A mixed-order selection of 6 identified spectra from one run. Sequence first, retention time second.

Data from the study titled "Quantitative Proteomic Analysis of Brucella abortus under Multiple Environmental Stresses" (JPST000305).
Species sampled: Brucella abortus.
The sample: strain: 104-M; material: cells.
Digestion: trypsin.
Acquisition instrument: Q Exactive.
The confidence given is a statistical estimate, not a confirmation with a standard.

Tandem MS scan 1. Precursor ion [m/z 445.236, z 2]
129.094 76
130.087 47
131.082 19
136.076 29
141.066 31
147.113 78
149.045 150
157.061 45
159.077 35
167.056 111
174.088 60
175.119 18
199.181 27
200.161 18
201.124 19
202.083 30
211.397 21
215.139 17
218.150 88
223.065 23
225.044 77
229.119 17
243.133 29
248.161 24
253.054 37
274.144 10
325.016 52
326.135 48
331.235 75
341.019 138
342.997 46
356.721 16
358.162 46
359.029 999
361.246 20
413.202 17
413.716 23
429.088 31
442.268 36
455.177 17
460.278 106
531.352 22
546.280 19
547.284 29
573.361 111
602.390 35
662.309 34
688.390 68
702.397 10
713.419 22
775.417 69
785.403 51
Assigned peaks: 130.09 = y1-NH3; 147.11 = y1; 174.09 = a2; 201.12 = y2-NH3; 202.08 = b2; 218.15 = y2; 331.24 = y3; 358.16 = int(DIE); 442.27 = y4-H2O; 460.28 = y4; 573.36 = y5; 688.39 = y6; 775.42 = y7
ID: NSDIELAK - 99%
tR = 24.3 min

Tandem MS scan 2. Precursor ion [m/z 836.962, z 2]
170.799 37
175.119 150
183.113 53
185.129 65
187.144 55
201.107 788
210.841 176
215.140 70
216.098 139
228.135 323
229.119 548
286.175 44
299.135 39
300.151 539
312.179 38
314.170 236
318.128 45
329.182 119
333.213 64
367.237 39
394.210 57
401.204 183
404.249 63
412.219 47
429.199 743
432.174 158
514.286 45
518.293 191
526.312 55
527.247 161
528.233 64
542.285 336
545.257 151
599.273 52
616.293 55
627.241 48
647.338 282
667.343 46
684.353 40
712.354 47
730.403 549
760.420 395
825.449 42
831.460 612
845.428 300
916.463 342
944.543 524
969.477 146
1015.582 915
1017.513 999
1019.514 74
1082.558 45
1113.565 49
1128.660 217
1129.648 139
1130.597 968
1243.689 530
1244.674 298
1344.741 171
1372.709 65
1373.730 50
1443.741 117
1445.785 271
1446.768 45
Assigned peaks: 228.14 = b2; 314.17 = int(AIE); 318.13 = int(TTD); 329.18 = b3; 333.21 = y3; 401.20 = int(TDIA); 404.25 = y4; 412.22 = b4-H2O; 432.17 = int(NTTD); 518.29 = y5; 527.25 = b5-H2O; 528.23 = b5-NH3; 545.26 = b5; 647.34 = y6; 712.35 = b7-NH3; 760.42 = y7; 831.46 = y8; 944.54 = y9; 1015.58 = y10; 1128.66 = y11; 1243.69 = y12; 1344.74 = y13; 1445.79 = y14
ID: INTTDIALAIENASVK - 99%
tR = 67.8 min

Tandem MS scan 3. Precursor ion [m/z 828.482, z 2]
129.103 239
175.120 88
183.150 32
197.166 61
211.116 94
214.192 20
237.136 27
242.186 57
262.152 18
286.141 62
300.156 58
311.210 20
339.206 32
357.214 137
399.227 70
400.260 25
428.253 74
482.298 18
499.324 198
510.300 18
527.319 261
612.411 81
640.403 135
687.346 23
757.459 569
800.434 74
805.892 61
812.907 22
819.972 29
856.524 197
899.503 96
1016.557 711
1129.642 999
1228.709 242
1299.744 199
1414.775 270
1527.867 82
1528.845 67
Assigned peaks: 175.12 = y1; 214.19 = a2; 242.19 = b2; 262.15 = y2; 286.14 = int(DAV); 300.16 = int(LDA); 339.21 = b3-H2O; 357.21 = b3; 399.23 = int(LDAV); 428.25 = b4; 499.32 = a5; 527.32 = b5; 612.41 = a6; 640.40 = b6; 757.46 = y7; 800.43 = b7; 819.97 = precursor-NH3++; 856.52 = y8; 899.50 = b8; 1016.56 = y9; 1129.64 = y10; 1228.71 = y11; 1299.74 = y12; 1414.78 = y13; 1527.87 = y14
ID: KLDAVIC[+57.0215]VPATLLSR - 99%
tR = 62.6 min

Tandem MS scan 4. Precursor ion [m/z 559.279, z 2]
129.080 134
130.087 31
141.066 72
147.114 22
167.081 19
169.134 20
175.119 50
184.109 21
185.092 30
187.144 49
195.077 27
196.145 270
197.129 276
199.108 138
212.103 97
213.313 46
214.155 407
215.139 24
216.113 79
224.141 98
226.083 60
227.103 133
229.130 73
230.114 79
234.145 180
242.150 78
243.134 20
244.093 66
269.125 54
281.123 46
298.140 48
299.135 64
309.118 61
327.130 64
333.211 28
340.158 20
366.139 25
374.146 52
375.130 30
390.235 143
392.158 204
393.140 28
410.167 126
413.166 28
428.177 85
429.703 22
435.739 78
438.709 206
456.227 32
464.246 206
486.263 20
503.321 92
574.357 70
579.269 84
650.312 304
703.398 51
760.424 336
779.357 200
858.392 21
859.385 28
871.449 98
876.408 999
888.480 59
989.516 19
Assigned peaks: 175.12 = y1; 199.11 = int(PE-CO); 214.16 = a2; 224.14 = b2-H2O; 227.10 = int(PE); 242.15 = b2; 298.14 = int(PEA); 413.17 = int(PEAD); 429.70 = y8-H2O++; 438.71 = y8++; 464.25 = y4; 579.27 = y5; 650.31 = y6; 779.36 = y7; 858.39 = y8-H2O; 859.39 = y8-NH3; 876.41 = y8
ID: QLPEADTSTR - 99%
Probable co-eluting peptide: AGTQGEALGVSK [z=2] - 147.11 = y1; 230.11 = b3; 234.15 = y2; 333.21 = y3; 390.24 = y4; 503.32 = y5; 574.36 = y6; 703.40 = y7; 760.42 = y8; 888.48 = y9
tR = 20.6 min

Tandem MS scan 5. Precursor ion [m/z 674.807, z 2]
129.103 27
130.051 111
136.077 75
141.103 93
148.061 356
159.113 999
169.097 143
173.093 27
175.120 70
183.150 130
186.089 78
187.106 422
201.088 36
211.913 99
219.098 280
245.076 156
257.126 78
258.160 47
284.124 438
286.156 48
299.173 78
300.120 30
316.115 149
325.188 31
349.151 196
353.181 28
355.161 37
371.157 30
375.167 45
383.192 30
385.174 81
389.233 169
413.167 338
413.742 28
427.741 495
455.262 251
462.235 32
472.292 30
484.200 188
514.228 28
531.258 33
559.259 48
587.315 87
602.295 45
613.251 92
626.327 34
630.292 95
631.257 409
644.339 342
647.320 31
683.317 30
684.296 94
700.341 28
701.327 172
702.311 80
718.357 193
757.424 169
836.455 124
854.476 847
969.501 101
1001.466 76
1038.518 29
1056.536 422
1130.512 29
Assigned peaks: 130.05 = y1-H2O; 136.08 = Y immonium; 148.06 = y1; 201.09 = y2-H2O; 219.10 = y2; 257.13 = int(NAA); 284.12 = int(PAD); 299.17 = int(GQL); 316.12 = int(ADE); 349.15 = b3; 355.16 = int(APAD); 413.17 = int(PADE); 462.24 = b4; 559.26 = b5-NH3; 613.25 = y6-H2O; 630.29 = b6-NH3; 631.26 = y6; 647.32 = b6; 700.34 = b7-H2O; 701.33 = b7-NH3; 718.36 = b7; 1001.47 = b10; 1130.51 = b11
ID: YGQLNAAPADEAE - 99%
tR = 35.6 min

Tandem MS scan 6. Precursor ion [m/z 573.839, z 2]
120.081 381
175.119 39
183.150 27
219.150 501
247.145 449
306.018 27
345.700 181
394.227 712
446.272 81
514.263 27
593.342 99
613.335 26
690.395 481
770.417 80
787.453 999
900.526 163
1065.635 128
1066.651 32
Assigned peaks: 120.08 = F immonium; 175.12 = y1; 219.15 = a2; 247.15 = b2; 345.70 = y6++; 394.23 = y7++; 446.27 = y4; 514.26 = int(PPFTA); 593.34 = y5; 613.34 = int(PPFTAV); 690.40 = y6; 770.42 = y7-NH3; 787.45 = y7; 900.53 = y8
ID: FVIPPFTAVR - 99%
tR = 64.9 min